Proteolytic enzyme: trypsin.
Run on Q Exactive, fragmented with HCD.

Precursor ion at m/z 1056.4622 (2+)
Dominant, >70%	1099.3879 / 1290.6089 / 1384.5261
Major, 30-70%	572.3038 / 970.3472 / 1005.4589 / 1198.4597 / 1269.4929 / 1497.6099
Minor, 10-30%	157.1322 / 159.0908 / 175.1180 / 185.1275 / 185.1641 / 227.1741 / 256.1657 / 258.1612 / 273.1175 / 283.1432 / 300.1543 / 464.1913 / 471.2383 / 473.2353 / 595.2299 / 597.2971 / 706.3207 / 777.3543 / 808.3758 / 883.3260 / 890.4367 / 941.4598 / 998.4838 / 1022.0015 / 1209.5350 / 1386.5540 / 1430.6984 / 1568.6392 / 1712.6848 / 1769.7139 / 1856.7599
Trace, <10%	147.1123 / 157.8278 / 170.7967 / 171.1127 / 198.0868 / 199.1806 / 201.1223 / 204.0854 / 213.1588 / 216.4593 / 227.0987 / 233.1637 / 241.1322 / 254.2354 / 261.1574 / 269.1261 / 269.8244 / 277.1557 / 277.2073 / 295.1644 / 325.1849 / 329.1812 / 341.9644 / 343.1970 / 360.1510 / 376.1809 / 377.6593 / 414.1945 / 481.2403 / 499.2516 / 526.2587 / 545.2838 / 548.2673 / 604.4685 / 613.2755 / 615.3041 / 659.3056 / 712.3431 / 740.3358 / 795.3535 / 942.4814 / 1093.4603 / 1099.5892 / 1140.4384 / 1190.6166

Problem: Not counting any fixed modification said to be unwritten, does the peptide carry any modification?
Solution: Yes. Modification list: carbamidomethylation on C16 and carbamidomethylation on C19.

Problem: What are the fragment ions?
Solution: 157.1322 is a2; 171.1127 is int(AV); 175.1180 is y1; 185.1275 is b2; 256.1657 is b3; 273.1175 is int(ASGG); 300.1543 is int(ALD); 325.1849 is b4-H2O; 329.1812 is int(LASG); 343.1970 is b4; 464.1913 is y3; 526.2587 is b7-H2O; 595.2299 is y4; 597.2971 is b8-H2O; 615.3041 is b8; 883.3260 is y7; 970.3472 is y8; 1099.3879 is y9; 1198.4597 is y10; 1269.4929 is y11; 1384.5261 is y12; 1497.6099 is y13; 1568.6392 is y14; 1712.6848 is y16; 1769.7139 is y17; 1856.7599 is y18

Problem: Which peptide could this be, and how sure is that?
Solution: ALASGGSALDAVESGC[+57.0215]AMC[+57.0215]ER
Estimated confidence: 99%

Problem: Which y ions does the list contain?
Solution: y1, y3, y4, y7, y8, y9, y10, y11, y12, y13, y14, y16, y17 and y18.